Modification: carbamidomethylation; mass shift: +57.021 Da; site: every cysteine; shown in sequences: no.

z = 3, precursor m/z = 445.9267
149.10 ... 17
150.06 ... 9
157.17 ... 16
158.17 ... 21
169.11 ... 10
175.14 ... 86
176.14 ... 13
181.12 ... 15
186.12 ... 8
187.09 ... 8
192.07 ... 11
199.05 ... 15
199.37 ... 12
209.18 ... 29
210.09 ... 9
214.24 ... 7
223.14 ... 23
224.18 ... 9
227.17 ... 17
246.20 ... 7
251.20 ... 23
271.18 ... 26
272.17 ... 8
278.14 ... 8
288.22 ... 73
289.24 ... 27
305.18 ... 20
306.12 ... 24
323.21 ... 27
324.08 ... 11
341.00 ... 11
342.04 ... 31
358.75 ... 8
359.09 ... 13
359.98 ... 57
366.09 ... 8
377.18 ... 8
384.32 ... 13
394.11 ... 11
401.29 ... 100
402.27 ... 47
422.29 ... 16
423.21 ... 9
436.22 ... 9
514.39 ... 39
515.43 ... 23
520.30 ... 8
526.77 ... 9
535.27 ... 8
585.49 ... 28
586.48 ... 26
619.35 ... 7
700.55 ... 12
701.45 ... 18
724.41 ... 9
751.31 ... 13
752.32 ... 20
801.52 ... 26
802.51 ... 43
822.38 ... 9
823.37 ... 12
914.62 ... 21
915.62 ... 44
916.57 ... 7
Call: VNAHLTDALLLR
How sure: almost certain, 99%
Alternative assignments: none in contention
Formula: C59H102N18O17 | Matched intensity: 38% | From protein: Mitochondrial import receptor subunit TOM40 (AB1Y20_011038, A0AB34INE8) | Position in protein: 90-101 | Organism: Prymnesium parvum | Precursor neutral mass: 1334.758 Da
What each peak is:
y1-18 157.17
y1 175.14
a2 186.12
b2 214.24
y2-17 271.18
y2 288.22
y3-17 384.32
y3 401.29
b4 422.29
y4 514.39
b5 535.27
y5 585.49
y6 700.55
b7 751.31
y7 801.52
b8 822.38
y8 914.62

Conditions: The sample was sourced from Prymnesium parvum. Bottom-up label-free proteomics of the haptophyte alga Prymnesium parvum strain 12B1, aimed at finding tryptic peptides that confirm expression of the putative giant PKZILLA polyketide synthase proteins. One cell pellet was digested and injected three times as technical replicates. Experimental condition: strain: 12B1; material: lyophilized cell pellet; extract: tryptic peptides (urea/SDS lysate). Enzyme: trypsin. Run on Orbitrap Fusion, fragmented with HCD. Fragments were measured at unit resolution, so match them within 0.5 m/z.